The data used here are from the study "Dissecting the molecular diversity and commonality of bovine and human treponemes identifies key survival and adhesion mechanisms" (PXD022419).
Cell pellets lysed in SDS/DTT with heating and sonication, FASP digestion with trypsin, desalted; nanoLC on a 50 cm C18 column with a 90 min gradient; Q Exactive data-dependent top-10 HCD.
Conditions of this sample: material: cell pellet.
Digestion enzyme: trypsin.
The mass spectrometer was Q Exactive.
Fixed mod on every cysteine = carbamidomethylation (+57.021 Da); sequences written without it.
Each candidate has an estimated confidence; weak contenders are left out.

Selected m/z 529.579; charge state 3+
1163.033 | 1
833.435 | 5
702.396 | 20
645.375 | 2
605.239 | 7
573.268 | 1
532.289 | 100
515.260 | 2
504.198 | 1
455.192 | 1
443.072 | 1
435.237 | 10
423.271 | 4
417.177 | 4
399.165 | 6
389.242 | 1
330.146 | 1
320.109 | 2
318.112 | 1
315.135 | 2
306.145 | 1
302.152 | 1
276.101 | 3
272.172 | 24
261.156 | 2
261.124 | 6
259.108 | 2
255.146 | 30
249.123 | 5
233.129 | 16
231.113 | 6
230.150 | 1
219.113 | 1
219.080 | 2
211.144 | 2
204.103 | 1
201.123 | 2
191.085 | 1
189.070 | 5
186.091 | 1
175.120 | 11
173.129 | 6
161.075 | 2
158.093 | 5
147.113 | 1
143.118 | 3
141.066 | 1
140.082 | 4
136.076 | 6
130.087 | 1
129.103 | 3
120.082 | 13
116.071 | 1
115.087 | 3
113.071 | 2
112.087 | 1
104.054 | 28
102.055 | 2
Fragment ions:
  175.120 y1
  272.172 y2
  435.237 y3
  532.289 y4
  645.375 y5
  702.396 y6
  833.435 y7
  158.093 y1-NH3
  255.146 y2-NH3
  515.260 y4-NH3
  259.108 b2-H2O
  330.146 b3-H2O
  417.177 b4-H2O
  605.239 b6-H2O
  102.055 a1
  249.123 a2
  161.075 int MG-CO
  189.070 int MG
  191.085 int SM-CO
  211.144 int LP
  219.080 int SM
  219.113 int FA
  233.129 int PY-CO
  261.124 int PY
  276.101 int SMG
  302.152 int MGL
  306.145 int FAS
  320.109 int MGM
  104.054 imm(M)
  112.087 imm(R-NH3)
  120.082 imm(F)
  136.076 imm(Y)
Best candidate: EFASMGMMGLPYPR
How sure: high, 99%
Modifications: none | Formula: C70H107N17O19S3 | Matched intensity: 85% | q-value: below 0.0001 | Measured neutral mass: 1585.715 Da | Residues whose order the peaks leave open: E1-M7